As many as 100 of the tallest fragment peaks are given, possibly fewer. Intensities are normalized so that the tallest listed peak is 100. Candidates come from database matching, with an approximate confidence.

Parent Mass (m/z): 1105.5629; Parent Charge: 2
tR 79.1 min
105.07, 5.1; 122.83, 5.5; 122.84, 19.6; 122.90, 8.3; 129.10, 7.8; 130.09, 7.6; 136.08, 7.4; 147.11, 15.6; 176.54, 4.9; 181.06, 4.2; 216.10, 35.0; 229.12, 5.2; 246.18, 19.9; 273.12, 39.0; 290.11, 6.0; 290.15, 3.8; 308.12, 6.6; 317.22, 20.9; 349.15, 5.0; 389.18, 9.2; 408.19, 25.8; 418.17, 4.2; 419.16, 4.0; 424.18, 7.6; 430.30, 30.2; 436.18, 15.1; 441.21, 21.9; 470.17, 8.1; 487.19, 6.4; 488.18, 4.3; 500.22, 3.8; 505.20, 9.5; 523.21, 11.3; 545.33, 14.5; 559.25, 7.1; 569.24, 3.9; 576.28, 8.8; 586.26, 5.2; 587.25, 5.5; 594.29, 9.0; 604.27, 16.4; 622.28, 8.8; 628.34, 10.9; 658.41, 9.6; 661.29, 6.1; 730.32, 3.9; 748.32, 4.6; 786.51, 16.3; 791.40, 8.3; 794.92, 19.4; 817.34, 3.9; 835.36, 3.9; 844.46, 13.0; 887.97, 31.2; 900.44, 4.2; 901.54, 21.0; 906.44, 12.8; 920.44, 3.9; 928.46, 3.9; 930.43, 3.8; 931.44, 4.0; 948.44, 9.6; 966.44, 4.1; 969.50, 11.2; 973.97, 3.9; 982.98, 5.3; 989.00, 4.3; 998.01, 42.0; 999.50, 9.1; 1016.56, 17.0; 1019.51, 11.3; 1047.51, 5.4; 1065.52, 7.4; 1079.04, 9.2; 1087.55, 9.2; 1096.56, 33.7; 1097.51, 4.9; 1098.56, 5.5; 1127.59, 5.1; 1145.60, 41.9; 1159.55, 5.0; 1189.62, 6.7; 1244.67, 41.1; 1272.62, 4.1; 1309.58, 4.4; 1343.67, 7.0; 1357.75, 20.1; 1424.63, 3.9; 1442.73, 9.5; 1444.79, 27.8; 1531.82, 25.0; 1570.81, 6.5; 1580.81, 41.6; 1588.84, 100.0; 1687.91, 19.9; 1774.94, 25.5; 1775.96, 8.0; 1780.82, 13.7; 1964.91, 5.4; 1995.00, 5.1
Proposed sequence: SQGYSVGSSLVEDDKLDLAVK, near certain
Mods: none
Chemical formula: C95H156N24O36
Theoretical neutral mass: 2209.1114 Da
Explained intensity: 72%
Cleavages seen: 19 of 20
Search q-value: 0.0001
Protein: Phosphoglycerate kinase (AXG93_1543s1030, A0A176VXE6)
Species: Marchantia polymorpha
Neutral mass: 2209.111 Da
Order not fixed by the main ion series: S1-Q2
Matched peaks:
1588.84 y15
998.01 y19 2+
1145.60 y10
1244.67 y11
273.12 b3
216.10 b2
1096.56 p-H2O 2+
887.97 y17 2+
430.30 y4
1444.79 y13
408.19 a4
1774.94 y17
1531.82 y14
901.54 y8
317.22 y3
1357.75 y12
246.18 y2
1687.91 y16
794.92 y15 2+
1016.56 y9
604.27 b6-H2O
786.51 y7
147.11 y1
436.18 b4
545.33 y5
1780.82 b17
844.46 y16 2+
523.21 b5
969.50 y18 2+
658.41 y6
948.44 b10-H2O
505.20 b5-H2O
594.29 a6
622.28 b6
129.10 y1-H2O
130.09 y1-NH3
1065.52 b11
136.08 Imm-Y
308.12 int GYS
1570.81 y15-H2O
661.29 b7-H2O
290.11 int GYS-H2O
1047.51 b11-H2O
982.98 b19 2+
229.12 int VE
1127.59 y10-H2O
349.15 int QGY
748.32 b8-H2O
1309.58 b13
418.17 b4-H2O
966.44 b10
419.16 b4-NH3
973.97 b19-H2O 2+
835.36 b9-H2O

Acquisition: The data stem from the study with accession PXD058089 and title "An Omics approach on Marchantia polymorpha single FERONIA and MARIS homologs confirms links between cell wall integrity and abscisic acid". The sample was obtained from Marchantia polymorpha. Peptides were produced with trypsin as the protease. Measured on Q Exactive Plus (HCD).